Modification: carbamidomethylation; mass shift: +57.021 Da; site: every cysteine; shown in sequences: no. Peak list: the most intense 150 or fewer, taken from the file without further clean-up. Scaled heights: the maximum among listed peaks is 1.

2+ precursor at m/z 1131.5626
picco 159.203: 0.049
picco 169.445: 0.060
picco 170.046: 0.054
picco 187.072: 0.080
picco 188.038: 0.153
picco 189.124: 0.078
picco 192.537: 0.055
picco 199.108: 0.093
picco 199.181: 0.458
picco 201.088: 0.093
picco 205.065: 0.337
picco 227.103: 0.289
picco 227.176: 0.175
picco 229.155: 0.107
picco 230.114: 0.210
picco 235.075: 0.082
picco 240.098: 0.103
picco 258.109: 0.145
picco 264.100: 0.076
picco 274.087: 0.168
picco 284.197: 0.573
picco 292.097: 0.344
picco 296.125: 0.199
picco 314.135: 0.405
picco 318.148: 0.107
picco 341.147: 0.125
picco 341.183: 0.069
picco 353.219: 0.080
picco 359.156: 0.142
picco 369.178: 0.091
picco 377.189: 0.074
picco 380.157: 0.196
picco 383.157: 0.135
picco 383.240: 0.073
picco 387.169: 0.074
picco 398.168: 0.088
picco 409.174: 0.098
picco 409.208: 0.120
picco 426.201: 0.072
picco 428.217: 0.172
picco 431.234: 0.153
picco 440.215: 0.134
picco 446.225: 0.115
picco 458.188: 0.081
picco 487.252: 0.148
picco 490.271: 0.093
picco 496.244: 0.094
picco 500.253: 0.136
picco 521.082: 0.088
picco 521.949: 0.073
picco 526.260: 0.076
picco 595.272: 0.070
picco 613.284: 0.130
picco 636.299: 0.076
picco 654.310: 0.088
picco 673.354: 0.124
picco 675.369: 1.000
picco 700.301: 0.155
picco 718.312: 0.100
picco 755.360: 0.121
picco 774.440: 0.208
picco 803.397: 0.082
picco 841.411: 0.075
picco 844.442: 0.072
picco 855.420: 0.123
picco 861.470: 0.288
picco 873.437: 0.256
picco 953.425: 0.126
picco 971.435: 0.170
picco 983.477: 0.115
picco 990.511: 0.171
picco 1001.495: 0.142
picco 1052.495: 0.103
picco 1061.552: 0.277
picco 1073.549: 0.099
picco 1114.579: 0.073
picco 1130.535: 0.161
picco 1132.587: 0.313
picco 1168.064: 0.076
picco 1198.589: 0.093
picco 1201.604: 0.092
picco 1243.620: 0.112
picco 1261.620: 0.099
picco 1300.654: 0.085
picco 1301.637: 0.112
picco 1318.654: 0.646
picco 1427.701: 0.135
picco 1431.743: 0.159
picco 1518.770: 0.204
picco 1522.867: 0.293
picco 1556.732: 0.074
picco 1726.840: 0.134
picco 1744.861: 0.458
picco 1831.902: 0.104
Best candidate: IIGM(ox)SPESLGEAAESVKTQEGL
Match probability: 99%
Molecular formula: C95H160N24O37S
Theoretical neutral mass: 2261.1097 Da
Precursor error: +0.4 ppm
Matched intensity: 64%
Bonds covered: 15 of 21
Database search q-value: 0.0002
Protein: Elongation factor Ts, mitochondrial (tsfm-1, Q20819)
Location: 235-256
Organism: Caenorhabditis elegans
Peptide ends: one end was not made by the enzyme
Order not fixed by the main ion series: P6-E7, E11-A12, K17-T18, Q19-E20, G21-L22
Explained peaks:
mz,ion
675.369,y6
1318.654,y13
284.197,b3
199.181,a2
1744.861,y17
314.135,int. SPE
292.097,int. GM(ox)S
205.065,int. GM(ox)
227.103,int. PE
861.470,y8
1061.552,y10
230.114,int. TQ
774.440,y7
1518.770,y15
296.125,int. SPE-H2O
227.176,b2
428.217,y4-H2O
990.511,y9
274.087,int. GM(ox)S-H2O
1431.743,y14
431.234,b4
487.252,int. KTQE
258.109,int. QE
359.156,int. TQE
1001.495,b10
500.253,b5-H2O
1726.840,y17-H2O
613.284,int. PESLGE
341.147,int. TQE-H2O
446.225,y4
983.477,b10-H2O
1243.620,y12-H2O
1301.637,y13-NH3
318.148,int. IGM(ox)
1831.902,y18
240.098,int. QE-H2O
1261.620,y12
201.088,int. EA
199.108,int. PE-CO
1300.654,y13-H2O
235.075,int. M(ox)S
187.072,int. GE
189.124,y2
1114.579,y11-H2O
844.442,y8-NH3

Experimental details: The origin of the sample is Caenorhabditis elegans. Sample details: strain: syp-4::ha(ie29); gfp::cosa-1(meIs8); genotype: HA-tagged SYP-4, GFP-tagged COSA-1; material: meiotic nuclei from germline; time: young adult (48 hours after L1); medium: peptone-enriched nematode growth medium with E. coli OP50; treatment: bait: anti-HA antibody (SYP-4::HA); extract: anti-HA immunoprecipitation, in-gel digestion. Cleaved with chymotrypsin.